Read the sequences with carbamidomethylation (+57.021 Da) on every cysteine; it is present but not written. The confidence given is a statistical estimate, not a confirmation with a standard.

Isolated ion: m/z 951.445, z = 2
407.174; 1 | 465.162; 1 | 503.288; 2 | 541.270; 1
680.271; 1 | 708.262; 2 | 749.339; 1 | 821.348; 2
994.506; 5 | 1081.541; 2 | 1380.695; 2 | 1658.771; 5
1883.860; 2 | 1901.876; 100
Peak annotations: 503.288 y4, 994.506 y9, 1081.541 y10, 541.270 y10²⁺, 1380.695 y13, 1658.771 y15, 407.174 b3, 708.262 b6, 821.348 b7, 680.271 a6, 1901.876 precursor
Possible identities:
- GWYDADLSPAGHEEAKR: 90%
Mods: none
Chemical formula: C83H120N24O28
Theoretical neutral mass: 1900.8704 Da
Share of listed intensity explained: 97%
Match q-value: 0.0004
From protein: Phosphoglycerate mutase 1 (PGAM1, P18669)
Taxon: Homo sapiens
Peptide ends: one end was not made by the enzyme
Order taken from the database: G1-W2, A5-D6, P9-E13, E14-R17

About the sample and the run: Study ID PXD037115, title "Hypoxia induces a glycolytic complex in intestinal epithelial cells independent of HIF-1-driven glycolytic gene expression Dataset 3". organism=Homo sapiens. Sample conditions: strain: Caco-2; material: cells. Enzymatic digestion was performed using trypsin. The instrument was Q Exactive. Multiply charged fragments may be listed at their singly charged m/z, since the data were charge-deconvoluted.